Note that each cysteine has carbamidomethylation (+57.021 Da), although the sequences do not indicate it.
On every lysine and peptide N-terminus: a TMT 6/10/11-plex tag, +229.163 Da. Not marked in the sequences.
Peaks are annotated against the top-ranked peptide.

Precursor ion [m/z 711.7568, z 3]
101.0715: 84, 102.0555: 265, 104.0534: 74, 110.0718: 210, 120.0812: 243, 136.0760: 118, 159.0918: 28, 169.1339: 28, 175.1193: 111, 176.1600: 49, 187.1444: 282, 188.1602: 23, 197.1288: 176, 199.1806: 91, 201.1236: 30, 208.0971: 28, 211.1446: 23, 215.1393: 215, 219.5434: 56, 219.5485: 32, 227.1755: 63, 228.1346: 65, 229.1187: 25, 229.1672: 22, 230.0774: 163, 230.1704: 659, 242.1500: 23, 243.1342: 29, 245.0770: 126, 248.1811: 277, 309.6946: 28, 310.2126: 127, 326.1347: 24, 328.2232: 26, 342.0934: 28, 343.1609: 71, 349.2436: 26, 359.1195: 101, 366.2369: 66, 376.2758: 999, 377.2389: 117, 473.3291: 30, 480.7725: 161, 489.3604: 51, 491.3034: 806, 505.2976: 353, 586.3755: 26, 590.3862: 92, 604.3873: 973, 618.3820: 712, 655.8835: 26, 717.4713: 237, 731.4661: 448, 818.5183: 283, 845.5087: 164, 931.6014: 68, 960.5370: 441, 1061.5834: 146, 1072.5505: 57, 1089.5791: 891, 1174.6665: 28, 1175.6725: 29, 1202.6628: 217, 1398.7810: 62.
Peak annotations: y1 376.28, y2 491.30, y3 604.39, y4 717.47, y5 818.52, y6 931.60, b1 377.24, b2 505.30, b3 618.38, b4 731.47, b5 845.51, b6 960.54, b7 1089.58, b8 1202.66, y3-H2O 586.38, b7-NH3 1072.55, b10-H2O 1398.78, a1 349.24, a3 590.39, a7 1061.58, a8 1174.67, internal-IT-CO 187.14, internal-IT-H2O 197.13, internal-IL-CO 199.18, internal-LD-CO 201.12, internal-IT 215.14, internal-IL 227.18, internal-LN 228.13, internal-LD 229.12, internal-ND 230.08, internal-QI 242.15, internal-EI 243.13, internal-DE 245.08, internal-IIT-H2O 310.21, internal-IIT 328.22, internal-LND 343.16, internal-NDE 359.12, imm(Q) 101.07, imm(E) 102.06, imm(F) 120.08, intact tag 230.17, a8 iso1 1175.67
Peptide: FQILNDEIITILDK 0.99
Modifications: only the fixed ones; Molecular formula: C93[13C]8H167N19[15N]2O28; Monoisotopic mass: 2132.2499 Da; Precursor error: -0.6 ppm; Share of listed intensity explained: 87%; Cleavages seen: 13 of 13; Protein match: Cytoplasmic FMR1-interacting protein 1 (CYFIP1, Q7L576); Location: 1211-1224; Species: Homo sapiens; Order taken from the database: none

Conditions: The biological source of the sample is Homo sapiens. The digestion used trypsin. Method used for fragmentation: HCD.